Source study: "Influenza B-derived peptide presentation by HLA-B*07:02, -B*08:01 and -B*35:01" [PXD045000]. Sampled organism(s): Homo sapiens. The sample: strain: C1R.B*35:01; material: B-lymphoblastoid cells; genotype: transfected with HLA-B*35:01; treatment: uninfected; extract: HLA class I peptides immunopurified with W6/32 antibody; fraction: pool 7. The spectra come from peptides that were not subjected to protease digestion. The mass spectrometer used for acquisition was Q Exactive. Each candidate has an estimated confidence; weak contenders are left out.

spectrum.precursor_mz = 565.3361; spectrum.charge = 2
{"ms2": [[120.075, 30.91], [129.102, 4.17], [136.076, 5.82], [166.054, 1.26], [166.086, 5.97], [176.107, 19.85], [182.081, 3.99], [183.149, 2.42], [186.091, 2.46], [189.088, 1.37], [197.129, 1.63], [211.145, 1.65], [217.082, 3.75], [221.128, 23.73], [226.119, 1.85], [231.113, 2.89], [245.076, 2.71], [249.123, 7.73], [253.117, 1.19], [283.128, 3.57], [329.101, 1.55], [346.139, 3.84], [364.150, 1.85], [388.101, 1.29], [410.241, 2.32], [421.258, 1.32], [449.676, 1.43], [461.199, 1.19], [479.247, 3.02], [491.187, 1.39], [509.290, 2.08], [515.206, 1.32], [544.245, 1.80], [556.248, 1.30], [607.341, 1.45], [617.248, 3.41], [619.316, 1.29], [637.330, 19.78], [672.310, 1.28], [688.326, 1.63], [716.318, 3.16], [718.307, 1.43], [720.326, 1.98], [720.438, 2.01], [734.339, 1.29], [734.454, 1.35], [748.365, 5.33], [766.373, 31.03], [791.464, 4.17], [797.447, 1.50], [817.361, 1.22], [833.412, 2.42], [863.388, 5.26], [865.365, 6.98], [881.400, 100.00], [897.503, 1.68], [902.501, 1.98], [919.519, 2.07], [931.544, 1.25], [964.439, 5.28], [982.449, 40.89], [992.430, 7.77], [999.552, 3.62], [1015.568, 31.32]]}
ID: LPQAIKPVTY
Confidence: strong, 90%
Precursor mass error: +3.0 ppm; Bond coverage: 7 of 9; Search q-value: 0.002; Protein match: Forkhead box protein K2 (FOXK2, Q01167); Position in protein: 443-452; Taxon: Homo sapiens; Observed mass: 1128.658 Da
Fragment annotation: y1 = 182.08 | y2 = 283.13 | y4 = 479.25 | y5 = 607.34 | y6 = 720.44 | y7 = 791.46 | y8 = 919.52 | b2 = 211.15 | b4 = 410.24 | y8-NH3 = 902.50 | y9-NH3 = 999.55 | b9-NH3 = 931.54 | a2 = 183.15 | immonium Y = 136.08
Probably co-isolated: FTDEESRVF [z=2] - y1 = 166.09 | b2 = 249.12 | b3 = 364.15 | y3 = 421.26 | y5 = 637.33 | y6 = 766.37 | b7 = 865.37 | y7 = 881.40 | b8 = 964.44 | y8 = 982.45